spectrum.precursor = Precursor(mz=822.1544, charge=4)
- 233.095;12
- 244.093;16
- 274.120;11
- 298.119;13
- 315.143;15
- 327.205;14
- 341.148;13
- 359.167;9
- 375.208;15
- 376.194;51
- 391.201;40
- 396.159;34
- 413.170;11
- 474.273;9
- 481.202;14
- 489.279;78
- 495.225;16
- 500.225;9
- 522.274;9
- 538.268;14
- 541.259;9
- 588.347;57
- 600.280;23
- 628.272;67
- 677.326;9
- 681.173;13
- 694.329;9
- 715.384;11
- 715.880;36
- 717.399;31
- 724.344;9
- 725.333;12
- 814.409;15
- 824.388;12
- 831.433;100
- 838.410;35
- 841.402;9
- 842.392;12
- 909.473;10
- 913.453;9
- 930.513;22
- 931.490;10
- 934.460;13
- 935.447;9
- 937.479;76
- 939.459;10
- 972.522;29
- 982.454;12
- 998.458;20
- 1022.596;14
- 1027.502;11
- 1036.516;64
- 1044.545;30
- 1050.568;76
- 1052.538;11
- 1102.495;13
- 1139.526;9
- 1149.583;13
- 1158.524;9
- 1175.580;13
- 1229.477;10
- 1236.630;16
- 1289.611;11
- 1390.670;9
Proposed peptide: LDDHFPLVIWQTGSGTQTNMNVNEVISNR 0.99
Precursor error: +0.0 ppm
Share of listed intensity explained: 57%
Bond coverage: 17 of 28
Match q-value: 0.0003
Observed mass: 3284.588 Da
Order not fixed by the main ion series: L1-H4, Q11-Q17, S27-R29
Interpreted peaks: 376.194 = y3, 489.279 = y4, 588.347 = y5, 717.399 = y6, 831.433 = y7, 930.513 = y8, 1044.545 = y9, 1175.580 = y10, 1289.611 = y11, 1390.670 = y12, 481.202 = b4, 628.272 = b5, 725.333 = b6, 838.410 = b7, 937.479 = b8, 1050.568 = b9, 1236.630 = b10, 359.167 = y3-NH3, 814.409 = y7-NH3, 1027.502 = y9-NH3, 939.459 = b17-H2O++, 600.280 = a5, 244.093 = internal NE, 315.143 = internal WQ

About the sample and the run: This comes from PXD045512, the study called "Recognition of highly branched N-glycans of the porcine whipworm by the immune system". In terms of species, the sample is from Trichuris suis. The study characterises N-glycans of the porcine whipworm Trichuris suis and tests their recognition by lectins, C-reactive protein and infected pig sera using a natural glycan microarray. The deposited LC-MS/MS run is a proteomic identification of a selected SDS-PAGE gel band from worm material. Protease: trypsin. Instrument: Q Exactive.